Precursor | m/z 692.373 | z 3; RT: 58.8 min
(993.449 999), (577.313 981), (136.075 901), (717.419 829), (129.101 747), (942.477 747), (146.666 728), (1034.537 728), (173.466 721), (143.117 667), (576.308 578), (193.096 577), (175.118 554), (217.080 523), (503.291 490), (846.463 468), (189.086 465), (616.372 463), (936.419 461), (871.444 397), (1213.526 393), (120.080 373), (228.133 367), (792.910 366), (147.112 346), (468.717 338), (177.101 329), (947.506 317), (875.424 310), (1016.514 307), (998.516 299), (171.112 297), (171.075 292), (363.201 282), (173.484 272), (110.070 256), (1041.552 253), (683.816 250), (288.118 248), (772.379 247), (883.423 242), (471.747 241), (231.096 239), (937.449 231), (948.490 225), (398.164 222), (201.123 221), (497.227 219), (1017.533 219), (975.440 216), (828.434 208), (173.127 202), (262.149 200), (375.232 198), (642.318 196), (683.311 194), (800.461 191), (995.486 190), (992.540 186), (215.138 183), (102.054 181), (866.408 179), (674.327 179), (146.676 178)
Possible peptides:
  SEALNKEVAVSTETLQISR (confident, 99%)
PTMs: none | Chemical formula: C87H151N25O33 | Monoisotopic mass: 2074.0906 Da | Intensity explained: 32% | Taxon: Labeo rohita | Stretches of unproven order: S1-E2, L4-E7
Ion assignments: 102.054 = E immonium, 175.118 = y1+, 189.086 = a2+, 217.080 = b2+, 262.149 = y2+, 288.118 = b3+, 375.232 = y3+, 471.747 = b9++, 497.227 = b5-H2O+, 503.291 = y4+, 616.372 = y5+, 717.419 = y6+, 772.379 = b7+, 846.463 = y7+, 871.444 = b8+, 942.477 = b9+, 947.506 = y8+, 1034.537 = y9+, 1041.552 = b10+

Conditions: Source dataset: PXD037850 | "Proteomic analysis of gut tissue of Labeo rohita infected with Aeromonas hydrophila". The biological material was derived from Labeo rohita. Experimental condition: material: intestine tissue; treatment: vehicle (PBS injection); time: 48 hours post infection. The protein sample was treated with trypsin for digestion. Mass spectrometer: Orbitrap Fusion. Fragmentation method: HCD.